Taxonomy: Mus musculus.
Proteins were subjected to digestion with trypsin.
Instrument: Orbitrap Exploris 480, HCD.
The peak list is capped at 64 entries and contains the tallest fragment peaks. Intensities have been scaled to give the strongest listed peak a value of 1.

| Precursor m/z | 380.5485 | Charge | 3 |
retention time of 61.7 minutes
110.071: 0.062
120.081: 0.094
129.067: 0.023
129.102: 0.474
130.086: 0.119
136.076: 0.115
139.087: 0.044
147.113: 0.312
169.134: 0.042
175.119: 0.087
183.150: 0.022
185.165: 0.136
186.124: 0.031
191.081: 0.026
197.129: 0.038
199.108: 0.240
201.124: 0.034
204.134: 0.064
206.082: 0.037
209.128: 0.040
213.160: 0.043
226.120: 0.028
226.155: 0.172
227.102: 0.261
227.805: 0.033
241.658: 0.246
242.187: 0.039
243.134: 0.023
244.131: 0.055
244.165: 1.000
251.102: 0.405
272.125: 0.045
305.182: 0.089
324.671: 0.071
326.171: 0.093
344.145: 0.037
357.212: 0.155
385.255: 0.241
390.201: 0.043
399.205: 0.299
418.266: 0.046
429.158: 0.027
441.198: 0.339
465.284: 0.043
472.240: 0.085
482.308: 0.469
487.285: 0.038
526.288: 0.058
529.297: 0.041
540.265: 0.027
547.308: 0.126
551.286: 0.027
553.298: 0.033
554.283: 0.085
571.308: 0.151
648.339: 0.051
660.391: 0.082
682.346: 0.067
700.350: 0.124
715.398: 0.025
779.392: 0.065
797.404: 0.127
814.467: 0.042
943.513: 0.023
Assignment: VPEVDIKDPK
Probability: 99%
Modified residues: none | Matched intensity: 41% | Cleavages seen: 7 of 9 | Protein: AHNAK nucleoprotein (Ahnak, E9Q616) | Protein positions: 3558-3567 | Species: Mus musculus | Residues the ladder does not order: V1-P2, K7-D8
Fragment matches:
110.071: 0.062 = ?
120.081: 0.094 = ?
129.067: 0.023 = ?
129.102: 0.474 = y1-H2O
130.086: 0.119 = y1-NH3
136.076: 0.115 = ?
139.087: 0.044 = ?
147.113: 0.312 = y1
169.134: 0.042 = a2
175.119: 0.087 = ?
183.150: 0.022 = ?
185.165: 0.136 = ?
186.124: 0.031 = ?
191.081: 0.026 = ?
197.129: 0.038 = b2
199.108: 0.240 = ?
201.124: 0.034 = ?
204.134: 0.064 = ?
206.082: 0.037 = ?
209.128: 0.040 = ?
213.160: 0.043 = ?
226.120: 0.028 = ?
226.155: 0.172 = y2-H2O
227.102: 0.261 = ?
227.805: 0.033 = ?
241.658: 0.246 = ?
242.187: 0.039 = ?
243.134: 0.023 = ?
244.131: 0.055 = ?
244.165: 1.000 = y2
251.102: 0.405 = ?
272.125: 0.045 = ?
305.182: 0.089 = ?
324.671: 0.071 = ?
326.171: 0.093 = b3
344.145: 0.037 = internal EVD
357.212: 0.155 = internal DIK
385.255: 0.241 = ?
390.201: 0.043 = ?
399.205: 0.299 = ?
418.266: 0.046 = ?
429.158: 0.027 = ?
441.198: 0.339 = internal PEVD
465.284: 0.043 = ?
472.240: 0.085 = internal DIKD
482.308: 0.469 = ?
487.285: 0.038 = y4
526.288: 0.058 = ?
529.297: 0.041 = ?
540.265: 0.027 = b5
547.308: 0.126 = ?
551.286: 0.027 = ?
553.298: 0.033 = ?
554.283: 0.085 = internal PEVDI
571.308: 0.151 = ?
648.339: 0.051 = ?
660.391: 0.082 = ?
682.346: 0.067 = ?
700.350: 0.124 = ?
715.398: 0.025 = y6
779.392: 0.065 = ?
797.404: 0.127 = ?
814.467: 0.042 = y7
943.513: 0.023 = y8